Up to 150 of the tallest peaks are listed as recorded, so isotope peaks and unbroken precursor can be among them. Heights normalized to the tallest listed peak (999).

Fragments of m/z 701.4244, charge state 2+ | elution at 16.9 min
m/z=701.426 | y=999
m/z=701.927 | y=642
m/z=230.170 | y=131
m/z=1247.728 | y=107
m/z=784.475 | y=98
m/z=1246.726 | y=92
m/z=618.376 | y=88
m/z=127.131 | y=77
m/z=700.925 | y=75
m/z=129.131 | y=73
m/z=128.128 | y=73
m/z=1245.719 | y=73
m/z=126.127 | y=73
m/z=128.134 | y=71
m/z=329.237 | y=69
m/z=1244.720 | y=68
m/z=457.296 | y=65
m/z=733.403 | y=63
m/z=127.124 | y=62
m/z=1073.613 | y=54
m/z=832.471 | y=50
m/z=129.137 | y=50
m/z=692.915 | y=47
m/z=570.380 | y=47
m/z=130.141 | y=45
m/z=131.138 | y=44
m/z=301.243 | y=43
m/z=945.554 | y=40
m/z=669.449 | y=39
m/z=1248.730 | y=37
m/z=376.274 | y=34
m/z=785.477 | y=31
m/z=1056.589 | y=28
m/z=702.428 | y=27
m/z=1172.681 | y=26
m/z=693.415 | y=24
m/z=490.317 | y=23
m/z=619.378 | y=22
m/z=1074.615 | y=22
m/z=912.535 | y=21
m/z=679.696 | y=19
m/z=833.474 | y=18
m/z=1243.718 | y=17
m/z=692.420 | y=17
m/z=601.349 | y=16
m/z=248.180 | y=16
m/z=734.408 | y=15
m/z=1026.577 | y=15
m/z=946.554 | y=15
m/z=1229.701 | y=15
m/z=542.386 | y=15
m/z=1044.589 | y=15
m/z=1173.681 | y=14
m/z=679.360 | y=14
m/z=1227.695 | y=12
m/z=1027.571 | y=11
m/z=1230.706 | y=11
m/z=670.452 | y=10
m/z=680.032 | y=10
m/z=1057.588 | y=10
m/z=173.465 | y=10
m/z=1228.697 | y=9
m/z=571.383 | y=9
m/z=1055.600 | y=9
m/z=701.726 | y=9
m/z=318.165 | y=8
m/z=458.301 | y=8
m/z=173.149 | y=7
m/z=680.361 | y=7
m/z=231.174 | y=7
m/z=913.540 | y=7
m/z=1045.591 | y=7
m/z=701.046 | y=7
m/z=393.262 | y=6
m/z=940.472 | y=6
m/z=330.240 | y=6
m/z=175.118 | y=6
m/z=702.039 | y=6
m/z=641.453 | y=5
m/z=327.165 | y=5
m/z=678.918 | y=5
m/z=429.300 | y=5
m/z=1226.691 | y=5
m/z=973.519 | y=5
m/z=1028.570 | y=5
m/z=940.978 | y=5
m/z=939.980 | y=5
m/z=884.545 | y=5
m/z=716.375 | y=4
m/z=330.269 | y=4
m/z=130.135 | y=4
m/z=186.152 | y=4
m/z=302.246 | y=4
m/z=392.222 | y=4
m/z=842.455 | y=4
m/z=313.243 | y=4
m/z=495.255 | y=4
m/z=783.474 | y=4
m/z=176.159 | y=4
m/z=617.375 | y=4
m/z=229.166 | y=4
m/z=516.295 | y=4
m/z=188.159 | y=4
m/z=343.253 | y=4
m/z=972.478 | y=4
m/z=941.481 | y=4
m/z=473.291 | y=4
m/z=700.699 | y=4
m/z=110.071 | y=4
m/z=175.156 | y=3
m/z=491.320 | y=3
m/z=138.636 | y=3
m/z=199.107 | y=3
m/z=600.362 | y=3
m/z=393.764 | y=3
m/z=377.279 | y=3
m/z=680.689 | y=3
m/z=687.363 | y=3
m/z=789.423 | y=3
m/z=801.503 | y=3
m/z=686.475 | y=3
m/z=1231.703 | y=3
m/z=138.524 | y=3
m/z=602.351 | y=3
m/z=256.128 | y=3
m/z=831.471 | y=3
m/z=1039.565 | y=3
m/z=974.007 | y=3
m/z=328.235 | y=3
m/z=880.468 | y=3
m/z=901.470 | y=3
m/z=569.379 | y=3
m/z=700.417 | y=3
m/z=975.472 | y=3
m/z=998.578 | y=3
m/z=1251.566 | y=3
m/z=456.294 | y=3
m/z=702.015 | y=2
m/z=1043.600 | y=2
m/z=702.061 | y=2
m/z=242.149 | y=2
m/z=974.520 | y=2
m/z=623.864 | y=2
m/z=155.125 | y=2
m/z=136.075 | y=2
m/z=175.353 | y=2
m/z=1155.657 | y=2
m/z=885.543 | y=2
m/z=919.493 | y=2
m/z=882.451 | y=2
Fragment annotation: 126.127: reporter ion, 127.124: reporter ion, 127.131: reporter ion, 128.128: reporter ion, 128.134: reporter ion, 129.131: reporter ion, 129.137: reporter ion, 130.135: reporter ion, 130.141: reporter ion, 131.138: reporter ion, 230.170: intact tag, 231.174: intact tag 13C, 242.149: int QL, 301.243: a1, 302.246: a1 13C, 329.237: b1, 330.240: b1 13C, 376.274: y1, 377.279: y1 13C, 429.300: a2, 457.296: b2, 458.301: b2 13C, 473.291: y2-NH3, 490.317: y2, 491.320: y2 13C, 542.386: a3, 570.380: b3, 571.383: b3 13C, 600.362: y3-H2O, 601.349: y3-NH3, 602.351: y3-NH3 13C, 618.376: y3, 619.378: y3 13C, 641.453: a4, 669.449: b4, 670.452: b4 13C, 692.420: parent-H2O++, 692.915: parent-NH3++, 693.415: parent-NH3++ 13C, 701.426: parent++, 701.927: parent++ 13C, 716.375: y4-NH3, 733.403: y4, 734.408: y4 13C, 784.475: b5, 785.477: b5 13C, 832.471: y5, 833.474: y5 13C, 912.535: b6, 913.540: b6 13C, 945.554: y6, 946.554: y6 13C, 998.578: a7, 1026.577: b7, 1055.600: y7-H2O, 1056.589: y7-NH3, 1057.588: y7-NH3 13C, 1073.613: y7, 1074.615: y7 13C
Sequence: [+229.1629]-VQLVDQNK[+229.1629], probability 0.99
Mods: a TMT 6/10/11-plex tag on the N-terminus and a TMT 6/10/11-plex tag on K8; Chemical formula: C56[13C]8H110N14[15N]2O18; Calculated monoisotopic mass: 1400.8393 Da; Precursor error: -3.6 ppm; Share of listed intensity explained: 79%; Bond coverage: 7 of 7; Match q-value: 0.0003; Observed mass: 1400.834 Da; Order not shown by the fragments: none

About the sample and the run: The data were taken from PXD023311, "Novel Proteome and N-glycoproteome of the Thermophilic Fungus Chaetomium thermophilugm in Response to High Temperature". The specimen is from Thermochaetoides thermophila. Recorded for this sample: strain: CGMCC 3.17990; material: mycelium; medium: CCM medium; time: 3 days growth; temperature: 30, 50 and 55 °C mixed in one TMT set; fraction: 7. The sample was digested using trypsin. MS2 spectra: HCD, acquired on Q Exactive Plus.